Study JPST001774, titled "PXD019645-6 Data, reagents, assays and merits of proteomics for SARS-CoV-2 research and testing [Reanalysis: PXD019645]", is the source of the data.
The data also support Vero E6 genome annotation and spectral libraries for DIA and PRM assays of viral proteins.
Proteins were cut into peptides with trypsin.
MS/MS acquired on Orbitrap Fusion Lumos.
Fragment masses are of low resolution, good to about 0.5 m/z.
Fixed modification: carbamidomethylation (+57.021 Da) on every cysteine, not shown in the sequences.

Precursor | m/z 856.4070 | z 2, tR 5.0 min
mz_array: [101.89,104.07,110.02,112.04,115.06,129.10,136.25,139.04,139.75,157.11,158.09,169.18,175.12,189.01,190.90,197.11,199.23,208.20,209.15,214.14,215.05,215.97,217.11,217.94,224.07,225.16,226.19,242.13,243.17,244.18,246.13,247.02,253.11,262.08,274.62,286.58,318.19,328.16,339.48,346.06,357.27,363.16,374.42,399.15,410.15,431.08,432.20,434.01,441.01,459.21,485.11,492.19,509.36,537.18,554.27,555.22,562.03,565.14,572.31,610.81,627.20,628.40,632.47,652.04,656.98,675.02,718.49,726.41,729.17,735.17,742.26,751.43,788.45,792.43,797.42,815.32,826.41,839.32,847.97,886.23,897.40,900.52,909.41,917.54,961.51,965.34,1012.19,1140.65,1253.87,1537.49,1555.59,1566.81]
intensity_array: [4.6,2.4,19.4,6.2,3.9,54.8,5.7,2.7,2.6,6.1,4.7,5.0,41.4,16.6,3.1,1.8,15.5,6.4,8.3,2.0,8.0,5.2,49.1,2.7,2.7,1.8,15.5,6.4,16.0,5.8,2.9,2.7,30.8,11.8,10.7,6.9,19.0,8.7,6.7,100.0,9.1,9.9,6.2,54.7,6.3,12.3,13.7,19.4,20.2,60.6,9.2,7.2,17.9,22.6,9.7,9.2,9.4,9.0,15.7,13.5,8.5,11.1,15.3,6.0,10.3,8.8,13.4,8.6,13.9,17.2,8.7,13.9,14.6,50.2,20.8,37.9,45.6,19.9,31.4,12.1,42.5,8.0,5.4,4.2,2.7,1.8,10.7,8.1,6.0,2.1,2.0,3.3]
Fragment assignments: 175.12 -> y1 +R, 432.20 -> y3 +TR, 788.45 -> y6 +INE, 917.54 -> y7 +E, 459.21 -> y7 2+, 792.43 -> y12 2+, 243.17 -> b2 +KN, 374.42 -> b3 +M, 537.18 -> b4 +Y, 157.11 -> y1-H2O, 900.52 -> y7-NH3, 1566.81 -> y12-NH3, 226.19 -> b2-NH3, 357.27 -> b3-NH3, 215.05 -> a2, 346.06 -> a3, 509.36 -> a4, 104.07 -> imm(M), 136.25 -> imm(Y)
Top hit: KNMYEEEINETRR
Match confidence: confident, 99%
Could also be: -
Theoretical neutral mass: 1710.7995 Da
Backbone bonds with an ion: 8 of 12
Order not fixed by the main ion series: I8-E10, T11-R12